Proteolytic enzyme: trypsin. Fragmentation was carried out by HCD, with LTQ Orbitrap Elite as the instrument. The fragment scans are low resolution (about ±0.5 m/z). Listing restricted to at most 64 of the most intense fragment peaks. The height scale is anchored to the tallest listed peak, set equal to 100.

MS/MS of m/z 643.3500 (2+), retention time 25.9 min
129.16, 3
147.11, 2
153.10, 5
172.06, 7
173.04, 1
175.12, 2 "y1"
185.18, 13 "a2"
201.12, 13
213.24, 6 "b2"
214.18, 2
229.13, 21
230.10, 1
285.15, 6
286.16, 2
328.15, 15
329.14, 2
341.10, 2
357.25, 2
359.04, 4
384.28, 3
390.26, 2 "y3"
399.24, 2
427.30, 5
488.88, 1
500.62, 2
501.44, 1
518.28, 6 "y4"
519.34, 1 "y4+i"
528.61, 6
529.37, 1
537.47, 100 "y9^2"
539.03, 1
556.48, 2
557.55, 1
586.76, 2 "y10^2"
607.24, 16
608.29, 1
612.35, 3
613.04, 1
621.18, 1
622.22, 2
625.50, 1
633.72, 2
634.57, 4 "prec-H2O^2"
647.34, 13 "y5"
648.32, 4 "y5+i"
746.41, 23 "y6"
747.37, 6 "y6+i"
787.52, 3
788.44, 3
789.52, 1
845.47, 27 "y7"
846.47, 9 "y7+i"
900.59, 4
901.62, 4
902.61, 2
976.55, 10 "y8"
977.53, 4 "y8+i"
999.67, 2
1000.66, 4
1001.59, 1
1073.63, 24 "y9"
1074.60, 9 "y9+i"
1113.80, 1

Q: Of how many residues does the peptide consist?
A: The peptide is 11 residues long.

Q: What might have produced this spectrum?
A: LVPMVVEQTNR
Confidence in the match: confident, 99%

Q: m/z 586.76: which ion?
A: m/z 586.76 is labelled y10^2, which refers to the last 10 residues (VPMVVEQTNR), charge 2+.

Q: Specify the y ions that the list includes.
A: y1, y3, y4, y5, y6, y7, y8, y9 and y10.

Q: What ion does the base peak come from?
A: It is y9^2 at m/z 537.47: the last 9 residues (PMVVEQTNR), charge 2+.

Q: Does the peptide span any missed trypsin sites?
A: No.